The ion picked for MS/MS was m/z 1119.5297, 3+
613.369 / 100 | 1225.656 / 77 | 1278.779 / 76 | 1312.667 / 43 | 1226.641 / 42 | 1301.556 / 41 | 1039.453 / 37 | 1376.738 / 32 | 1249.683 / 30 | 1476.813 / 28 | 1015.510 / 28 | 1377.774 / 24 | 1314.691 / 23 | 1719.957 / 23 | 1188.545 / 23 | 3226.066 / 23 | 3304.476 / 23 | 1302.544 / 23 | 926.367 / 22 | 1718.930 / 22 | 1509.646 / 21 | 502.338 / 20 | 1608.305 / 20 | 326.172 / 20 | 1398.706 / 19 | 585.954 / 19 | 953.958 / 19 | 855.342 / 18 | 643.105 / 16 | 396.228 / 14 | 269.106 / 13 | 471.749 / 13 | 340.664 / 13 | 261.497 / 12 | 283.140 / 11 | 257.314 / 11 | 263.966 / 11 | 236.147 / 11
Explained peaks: y6 at 613.37, y12 at 1225.66, y13 at 1312.67, b11 at 1301.56, b9 at 1039.45, y10 at 1015.51, b8 at 926.37, b7 at 855.34, internal PNAL at 396.23, b2 at 269.11, internal PNA at 283.14
Suggested sequence: MHIDNEDALFDWLSDELSPITDADPNALAK
How sure: probable, 90%
Formula: C147H222N36O52S
Cleavages seen: 9 of 29
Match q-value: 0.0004
Measured neutral mass: 3355.567 Da
Residues whose order the peaks leave open: M1-H2, I3-D7, F10-D11, W12-L17, P19-I20, T21-D24, P25-K30

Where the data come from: Digestion: trypsin. Precursors were fragmented using HCD.